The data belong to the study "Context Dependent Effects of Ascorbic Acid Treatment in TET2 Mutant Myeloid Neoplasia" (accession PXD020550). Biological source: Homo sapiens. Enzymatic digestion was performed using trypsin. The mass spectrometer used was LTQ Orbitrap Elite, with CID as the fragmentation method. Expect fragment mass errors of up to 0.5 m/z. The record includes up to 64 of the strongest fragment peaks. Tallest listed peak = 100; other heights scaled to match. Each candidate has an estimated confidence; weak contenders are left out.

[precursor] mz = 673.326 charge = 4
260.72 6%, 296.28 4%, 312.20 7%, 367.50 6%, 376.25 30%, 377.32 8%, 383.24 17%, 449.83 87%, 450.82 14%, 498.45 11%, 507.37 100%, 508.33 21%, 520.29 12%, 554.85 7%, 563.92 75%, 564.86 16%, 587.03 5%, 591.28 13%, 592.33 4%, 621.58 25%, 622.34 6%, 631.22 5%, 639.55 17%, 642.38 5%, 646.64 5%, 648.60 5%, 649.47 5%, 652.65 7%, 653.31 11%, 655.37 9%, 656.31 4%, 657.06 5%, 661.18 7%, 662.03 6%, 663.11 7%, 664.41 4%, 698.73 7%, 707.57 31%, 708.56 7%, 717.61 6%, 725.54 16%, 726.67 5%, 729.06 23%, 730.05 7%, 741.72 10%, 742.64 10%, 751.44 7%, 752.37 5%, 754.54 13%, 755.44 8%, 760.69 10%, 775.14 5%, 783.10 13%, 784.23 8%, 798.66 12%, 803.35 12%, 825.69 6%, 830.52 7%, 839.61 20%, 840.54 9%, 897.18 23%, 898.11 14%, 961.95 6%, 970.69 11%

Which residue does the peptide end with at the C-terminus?
Arginine, symbol R.

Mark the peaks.
312.20 is y2, 376.25 is y6^2+, 383.24 is y3, 449.83 is y7^2+, 507.37 is y8^2+, 520.29 is y4, 563.92 is y9^2+, 591.28 is y5, 592.33 is y5 M+1, 621.58 is b12^2+, 639.55 is y10^2+, 707.57 is b14^2+, 725.54 is y12^2+, 751.44 is y6, 754.54 is b7, 760.69 is y20^3+, 783.10 is b15^2+, 803.35 is y14^2+ or y21^3+, 839.61 is b16^2+ or b23^3+, 897.18 is b17^2+, 970.69 is b18^2+

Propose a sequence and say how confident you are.
LGLKEGRPFSGVTAC[Trioxidation]LDFC[Carbamidomethyl]AHAHR [high, 90%]

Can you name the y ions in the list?
y2, y3, y4, y5, y6, y7, y8, y9, y10, y12 and y20.

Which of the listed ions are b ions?
b7, b12, b14, b15, b17 and b18.